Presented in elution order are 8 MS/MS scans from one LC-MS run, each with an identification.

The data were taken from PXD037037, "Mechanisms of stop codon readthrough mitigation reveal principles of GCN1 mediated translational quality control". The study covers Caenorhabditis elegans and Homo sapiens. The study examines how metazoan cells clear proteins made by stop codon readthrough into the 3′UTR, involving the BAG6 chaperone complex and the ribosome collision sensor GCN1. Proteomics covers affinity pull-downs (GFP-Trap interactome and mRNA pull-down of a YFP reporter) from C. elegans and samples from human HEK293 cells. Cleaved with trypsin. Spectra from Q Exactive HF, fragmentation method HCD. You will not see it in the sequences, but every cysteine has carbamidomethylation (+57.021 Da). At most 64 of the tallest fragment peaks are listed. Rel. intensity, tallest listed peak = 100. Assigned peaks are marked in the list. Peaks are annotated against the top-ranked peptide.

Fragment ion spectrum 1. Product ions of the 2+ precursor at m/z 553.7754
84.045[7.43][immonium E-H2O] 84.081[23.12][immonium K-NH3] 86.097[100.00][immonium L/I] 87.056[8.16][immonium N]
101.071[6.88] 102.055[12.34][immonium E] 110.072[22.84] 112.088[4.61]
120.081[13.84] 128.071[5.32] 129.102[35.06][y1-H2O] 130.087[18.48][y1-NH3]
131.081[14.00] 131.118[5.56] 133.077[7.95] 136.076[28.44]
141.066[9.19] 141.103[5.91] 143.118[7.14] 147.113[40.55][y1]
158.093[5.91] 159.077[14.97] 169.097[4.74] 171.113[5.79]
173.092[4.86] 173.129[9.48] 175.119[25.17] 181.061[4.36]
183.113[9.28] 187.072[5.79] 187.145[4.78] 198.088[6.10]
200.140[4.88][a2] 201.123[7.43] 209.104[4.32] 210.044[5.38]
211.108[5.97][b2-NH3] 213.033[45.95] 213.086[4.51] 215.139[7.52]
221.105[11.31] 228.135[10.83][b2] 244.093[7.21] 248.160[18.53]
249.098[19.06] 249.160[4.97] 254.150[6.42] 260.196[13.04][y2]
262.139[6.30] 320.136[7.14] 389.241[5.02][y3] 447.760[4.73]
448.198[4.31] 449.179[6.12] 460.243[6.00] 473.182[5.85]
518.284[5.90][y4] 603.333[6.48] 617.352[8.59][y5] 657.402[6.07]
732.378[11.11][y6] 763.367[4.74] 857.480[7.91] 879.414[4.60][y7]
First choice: LNM[Oxidation]DVEELK (99%)

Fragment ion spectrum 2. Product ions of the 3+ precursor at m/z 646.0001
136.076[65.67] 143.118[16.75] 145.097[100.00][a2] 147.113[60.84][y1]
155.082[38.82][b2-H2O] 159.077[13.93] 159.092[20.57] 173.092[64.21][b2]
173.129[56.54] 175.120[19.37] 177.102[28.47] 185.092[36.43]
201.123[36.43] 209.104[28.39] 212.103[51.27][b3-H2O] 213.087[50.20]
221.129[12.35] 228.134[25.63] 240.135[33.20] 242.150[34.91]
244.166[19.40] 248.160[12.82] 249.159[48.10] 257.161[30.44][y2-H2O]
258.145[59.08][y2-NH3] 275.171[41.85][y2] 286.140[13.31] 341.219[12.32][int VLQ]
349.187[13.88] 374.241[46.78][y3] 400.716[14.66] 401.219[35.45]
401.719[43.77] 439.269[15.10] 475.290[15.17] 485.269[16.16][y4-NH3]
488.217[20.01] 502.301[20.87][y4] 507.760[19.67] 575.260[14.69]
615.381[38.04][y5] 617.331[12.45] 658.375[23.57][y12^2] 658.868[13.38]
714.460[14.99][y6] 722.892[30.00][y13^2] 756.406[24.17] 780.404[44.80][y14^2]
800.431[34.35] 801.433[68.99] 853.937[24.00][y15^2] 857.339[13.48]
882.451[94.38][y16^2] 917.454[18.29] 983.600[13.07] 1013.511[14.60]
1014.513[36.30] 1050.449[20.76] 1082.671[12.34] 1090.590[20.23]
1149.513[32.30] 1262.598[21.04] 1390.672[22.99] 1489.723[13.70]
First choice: ATGFDESRAESAVLQVQK (99%)

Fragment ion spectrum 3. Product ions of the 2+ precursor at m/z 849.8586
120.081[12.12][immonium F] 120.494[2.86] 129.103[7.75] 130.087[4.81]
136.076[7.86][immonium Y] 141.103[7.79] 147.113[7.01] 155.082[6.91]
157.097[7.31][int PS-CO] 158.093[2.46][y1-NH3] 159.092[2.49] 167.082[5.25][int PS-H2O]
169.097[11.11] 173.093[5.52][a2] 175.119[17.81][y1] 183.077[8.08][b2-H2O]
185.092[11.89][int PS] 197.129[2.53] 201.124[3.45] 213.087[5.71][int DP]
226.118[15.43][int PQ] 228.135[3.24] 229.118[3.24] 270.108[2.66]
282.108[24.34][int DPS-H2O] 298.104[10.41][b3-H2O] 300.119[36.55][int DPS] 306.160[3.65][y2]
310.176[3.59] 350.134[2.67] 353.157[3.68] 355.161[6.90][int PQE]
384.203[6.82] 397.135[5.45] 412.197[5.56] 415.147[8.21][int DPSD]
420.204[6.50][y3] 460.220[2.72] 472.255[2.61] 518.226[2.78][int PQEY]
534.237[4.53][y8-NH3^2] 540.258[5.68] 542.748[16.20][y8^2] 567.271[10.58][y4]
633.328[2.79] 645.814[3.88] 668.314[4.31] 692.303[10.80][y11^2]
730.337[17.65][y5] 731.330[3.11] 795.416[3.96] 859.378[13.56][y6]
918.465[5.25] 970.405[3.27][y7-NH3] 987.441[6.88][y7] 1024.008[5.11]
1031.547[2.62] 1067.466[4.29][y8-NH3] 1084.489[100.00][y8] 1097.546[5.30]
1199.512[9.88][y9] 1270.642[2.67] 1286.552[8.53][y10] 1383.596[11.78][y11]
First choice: EADPSDPQEYFNMR (99%)

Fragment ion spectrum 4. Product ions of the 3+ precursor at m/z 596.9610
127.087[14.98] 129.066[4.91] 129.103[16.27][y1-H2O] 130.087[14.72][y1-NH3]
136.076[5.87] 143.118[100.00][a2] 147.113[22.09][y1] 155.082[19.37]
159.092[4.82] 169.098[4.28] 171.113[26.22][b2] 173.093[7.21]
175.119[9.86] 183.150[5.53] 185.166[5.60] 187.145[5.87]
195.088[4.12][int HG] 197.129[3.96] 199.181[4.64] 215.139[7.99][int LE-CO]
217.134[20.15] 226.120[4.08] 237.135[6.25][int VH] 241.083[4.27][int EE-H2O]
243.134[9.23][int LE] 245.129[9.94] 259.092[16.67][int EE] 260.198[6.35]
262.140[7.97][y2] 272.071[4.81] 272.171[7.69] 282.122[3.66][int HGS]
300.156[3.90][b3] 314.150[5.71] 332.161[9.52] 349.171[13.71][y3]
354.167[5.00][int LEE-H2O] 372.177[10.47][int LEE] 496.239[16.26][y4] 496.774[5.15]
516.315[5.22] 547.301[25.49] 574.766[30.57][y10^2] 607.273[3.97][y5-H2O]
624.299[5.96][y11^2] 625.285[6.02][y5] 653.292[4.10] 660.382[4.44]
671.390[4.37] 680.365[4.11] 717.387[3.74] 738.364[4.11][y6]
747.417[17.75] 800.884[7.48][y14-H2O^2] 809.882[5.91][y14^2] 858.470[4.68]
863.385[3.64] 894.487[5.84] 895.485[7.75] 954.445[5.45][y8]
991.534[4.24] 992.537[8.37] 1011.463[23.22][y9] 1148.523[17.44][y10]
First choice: GLEELVHGSELEFSDK (99%)

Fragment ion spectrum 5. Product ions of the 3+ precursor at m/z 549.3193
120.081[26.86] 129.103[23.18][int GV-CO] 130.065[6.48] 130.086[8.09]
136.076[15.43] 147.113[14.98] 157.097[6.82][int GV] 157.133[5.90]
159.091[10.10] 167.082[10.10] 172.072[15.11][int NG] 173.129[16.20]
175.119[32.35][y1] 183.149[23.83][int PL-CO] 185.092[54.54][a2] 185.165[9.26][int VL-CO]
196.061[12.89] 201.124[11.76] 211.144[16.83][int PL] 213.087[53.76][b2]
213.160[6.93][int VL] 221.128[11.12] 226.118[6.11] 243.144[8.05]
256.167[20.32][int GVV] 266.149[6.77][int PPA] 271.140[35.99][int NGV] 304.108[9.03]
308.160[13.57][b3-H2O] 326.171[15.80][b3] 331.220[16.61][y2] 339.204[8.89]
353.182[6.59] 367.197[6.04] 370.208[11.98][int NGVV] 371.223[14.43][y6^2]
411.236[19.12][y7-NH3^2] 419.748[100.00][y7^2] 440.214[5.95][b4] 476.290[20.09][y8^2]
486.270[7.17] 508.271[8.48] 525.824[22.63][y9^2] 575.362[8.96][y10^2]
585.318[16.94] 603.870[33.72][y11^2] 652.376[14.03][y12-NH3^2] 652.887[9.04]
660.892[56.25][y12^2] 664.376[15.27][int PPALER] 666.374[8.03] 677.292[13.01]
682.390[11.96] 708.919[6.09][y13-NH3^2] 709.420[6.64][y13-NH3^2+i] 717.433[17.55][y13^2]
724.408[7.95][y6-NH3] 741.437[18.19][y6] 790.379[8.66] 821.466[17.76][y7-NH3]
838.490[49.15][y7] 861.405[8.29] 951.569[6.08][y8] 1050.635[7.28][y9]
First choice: DPLNGVVLPPALERR (99%)

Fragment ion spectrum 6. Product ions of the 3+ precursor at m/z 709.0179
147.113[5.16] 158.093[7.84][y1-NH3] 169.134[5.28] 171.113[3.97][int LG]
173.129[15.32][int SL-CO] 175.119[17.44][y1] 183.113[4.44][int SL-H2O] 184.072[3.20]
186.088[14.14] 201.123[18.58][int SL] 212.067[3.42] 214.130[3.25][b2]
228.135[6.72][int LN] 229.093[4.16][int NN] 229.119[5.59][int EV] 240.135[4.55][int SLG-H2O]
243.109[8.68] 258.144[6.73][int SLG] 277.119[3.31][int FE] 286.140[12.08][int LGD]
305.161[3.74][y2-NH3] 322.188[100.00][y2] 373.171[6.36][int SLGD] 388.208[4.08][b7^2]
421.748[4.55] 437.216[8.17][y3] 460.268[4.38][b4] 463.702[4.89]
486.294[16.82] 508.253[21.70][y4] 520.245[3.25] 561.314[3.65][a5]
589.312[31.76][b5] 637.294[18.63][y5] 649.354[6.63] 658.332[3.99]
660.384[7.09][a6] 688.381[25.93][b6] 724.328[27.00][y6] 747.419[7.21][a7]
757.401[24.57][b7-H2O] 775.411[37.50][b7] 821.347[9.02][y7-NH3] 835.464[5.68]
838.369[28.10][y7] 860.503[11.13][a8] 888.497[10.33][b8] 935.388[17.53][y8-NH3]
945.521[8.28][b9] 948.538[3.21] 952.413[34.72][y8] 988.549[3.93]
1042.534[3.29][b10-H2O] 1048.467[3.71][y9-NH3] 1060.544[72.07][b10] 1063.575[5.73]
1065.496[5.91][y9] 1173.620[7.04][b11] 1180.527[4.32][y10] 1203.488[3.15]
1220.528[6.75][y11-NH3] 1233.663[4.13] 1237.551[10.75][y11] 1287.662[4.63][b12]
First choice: GRVFEVSLGDLNNSEADFR (99%)

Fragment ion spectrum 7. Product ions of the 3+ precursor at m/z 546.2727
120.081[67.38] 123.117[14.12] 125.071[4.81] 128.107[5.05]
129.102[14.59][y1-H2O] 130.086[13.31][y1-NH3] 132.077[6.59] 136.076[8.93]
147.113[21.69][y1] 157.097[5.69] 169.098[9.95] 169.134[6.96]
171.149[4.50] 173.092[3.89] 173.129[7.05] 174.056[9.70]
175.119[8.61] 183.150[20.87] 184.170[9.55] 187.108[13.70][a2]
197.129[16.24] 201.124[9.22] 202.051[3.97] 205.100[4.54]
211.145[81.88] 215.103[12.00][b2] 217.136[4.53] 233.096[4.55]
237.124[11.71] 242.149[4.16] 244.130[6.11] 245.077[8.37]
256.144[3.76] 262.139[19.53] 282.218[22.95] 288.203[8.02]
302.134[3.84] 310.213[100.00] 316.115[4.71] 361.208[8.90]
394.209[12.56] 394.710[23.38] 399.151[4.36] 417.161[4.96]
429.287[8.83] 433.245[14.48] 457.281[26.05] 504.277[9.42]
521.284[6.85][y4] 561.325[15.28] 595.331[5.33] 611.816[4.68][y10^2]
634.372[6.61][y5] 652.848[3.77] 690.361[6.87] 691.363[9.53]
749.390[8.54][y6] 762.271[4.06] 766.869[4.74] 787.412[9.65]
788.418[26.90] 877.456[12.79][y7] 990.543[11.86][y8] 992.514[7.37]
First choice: VDEATMLQDLMSRK (90%)

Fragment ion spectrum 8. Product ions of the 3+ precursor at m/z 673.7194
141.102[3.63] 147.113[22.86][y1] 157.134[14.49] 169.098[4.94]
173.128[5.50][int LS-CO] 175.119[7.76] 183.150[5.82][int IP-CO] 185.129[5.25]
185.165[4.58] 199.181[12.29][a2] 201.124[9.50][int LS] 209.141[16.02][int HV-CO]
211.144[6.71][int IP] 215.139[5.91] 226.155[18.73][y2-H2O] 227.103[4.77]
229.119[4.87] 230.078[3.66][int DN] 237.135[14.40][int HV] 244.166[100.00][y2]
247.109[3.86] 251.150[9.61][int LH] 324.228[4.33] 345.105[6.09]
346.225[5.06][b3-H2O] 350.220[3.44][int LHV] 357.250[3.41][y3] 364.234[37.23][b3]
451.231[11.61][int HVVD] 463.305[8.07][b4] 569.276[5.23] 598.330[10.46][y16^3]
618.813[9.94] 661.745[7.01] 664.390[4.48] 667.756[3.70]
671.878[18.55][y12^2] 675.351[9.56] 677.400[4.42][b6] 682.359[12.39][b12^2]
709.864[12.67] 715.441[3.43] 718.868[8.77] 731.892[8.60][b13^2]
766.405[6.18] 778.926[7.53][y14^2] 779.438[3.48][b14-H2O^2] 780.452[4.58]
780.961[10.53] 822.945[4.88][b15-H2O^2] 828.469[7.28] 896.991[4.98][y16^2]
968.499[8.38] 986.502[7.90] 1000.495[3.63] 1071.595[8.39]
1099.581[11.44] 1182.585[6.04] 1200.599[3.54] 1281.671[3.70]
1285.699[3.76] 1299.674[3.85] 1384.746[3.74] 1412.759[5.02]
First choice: ILHVVDPFRGDNVLSIPK (99%)